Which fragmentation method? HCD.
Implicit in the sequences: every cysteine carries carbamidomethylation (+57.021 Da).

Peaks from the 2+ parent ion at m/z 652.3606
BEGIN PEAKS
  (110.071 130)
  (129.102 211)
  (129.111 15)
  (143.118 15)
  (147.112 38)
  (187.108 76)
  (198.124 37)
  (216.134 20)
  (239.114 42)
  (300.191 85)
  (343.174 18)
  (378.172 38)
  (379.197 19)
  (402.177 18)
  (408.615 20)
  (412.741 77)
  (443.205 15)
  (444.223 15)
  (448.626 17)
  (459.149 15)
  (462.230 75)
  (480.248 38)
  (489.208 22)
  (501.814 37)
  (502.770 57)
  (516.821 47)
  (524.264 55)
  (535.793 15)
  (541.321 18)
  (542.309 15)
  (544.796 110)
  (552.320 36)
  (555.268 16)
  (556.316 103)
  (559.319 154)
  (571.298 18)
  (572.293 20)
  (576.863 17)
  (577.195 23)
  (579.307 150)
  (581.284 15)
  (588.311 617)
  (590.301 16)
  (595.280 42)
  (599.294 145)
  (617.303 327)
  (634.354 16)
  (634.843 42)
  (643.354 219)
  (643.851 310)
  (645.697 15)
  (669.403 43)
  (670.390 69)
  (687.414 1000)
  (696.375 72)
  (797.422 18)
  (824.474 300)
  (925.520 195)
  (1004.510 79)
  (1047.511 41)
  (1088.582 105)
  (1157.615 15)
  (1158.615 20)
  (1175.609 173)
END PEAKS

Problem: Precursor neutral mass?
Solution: Neutral mass: 1302.707 Da; formula: (m/z − 1.00728) × 2.

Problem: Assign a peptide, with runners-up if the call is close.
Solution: KSYTHPSSLRK
How sure: almost certain

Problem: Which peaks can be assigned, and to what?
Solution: 687.414 y6 | 588.311 y10^2 | 617.303 b5 | 643.851 precursor-NH3^2 | 824.474 y7 | 643.354 precursor-H2O^2 | 129.102 y1-H2O | 925.520 y8 | 1175.609 y10 | 579.307 b10^2 | 599.294 b5-H2O | 110.071 H immonium | 544.796 y9^2 | 1088.582 y9 | 412.741 y7^2 | 462.230 b4-H2O | 670.390 y6-NH3 | 669.403 y6-H2O | 239.114 int. TH | 480.248 b4 | 147.112 y1 | 198.124 b2-H2O | 489.208 int. SYTH | 1158.615 b10+i | 216.134 b2 | 379.197 b3 | 402.177 int. YTH | 1157.615 b10 | 535.793 y9-H2O^2